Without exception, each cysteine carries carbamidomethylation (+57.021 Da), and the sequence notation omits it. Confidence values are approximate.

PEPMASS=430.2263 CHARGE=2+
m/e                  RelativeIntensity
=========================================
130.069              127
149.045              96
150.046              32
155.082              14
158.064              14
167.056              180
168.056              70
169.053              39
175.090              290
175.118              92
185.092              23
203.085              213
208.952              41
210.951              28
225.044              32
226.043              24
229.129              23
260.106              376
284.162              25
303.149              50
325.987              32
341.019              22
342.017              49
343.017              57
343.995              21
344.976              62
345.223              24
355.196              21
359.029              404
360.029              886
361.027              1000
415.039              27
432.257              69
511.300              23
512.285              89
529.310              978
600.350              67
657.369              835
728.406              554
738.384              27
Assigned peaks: 175.09 a2, 175.12 y1, 185.09 int PS, 203.09 b2, 229.13 y2-NH3, 260.11 b3, 284.16 int PSV, 345.22 y3, 355.20 int APSV, 432.26 y4, 511.30 y5-H2O, 512.29 y5-NH3, 529.31 y5, 600.35 y6, 657.37 y7, 728.41 y8
Sequence: MAGAPSVAR, probability 99%
Molecular formula: C35H62N12O11S; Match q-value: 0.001; Precursor neutral mass: 858.438 Da; Order not shown by the fragments: V7-A8

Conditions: Species listed for the study: Spodoptera frugiperda and Trichoplusia ni. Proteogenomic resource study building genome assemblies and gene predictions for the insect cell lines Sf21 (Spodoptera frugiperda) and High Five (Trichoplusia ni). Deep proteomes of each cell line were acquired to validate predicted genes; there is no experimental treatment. Recorded for this sample: strain: High Five; material: cells; extract: tryptic peptides, high pH reversed-phase prefractionated; method: MaxQuant Andromeda peak list, HCD FTMS. Protein cleavage by trypsin. Multiply charged fragments may be listed at their singly charged m/z, since the data were charge-deconvoluted.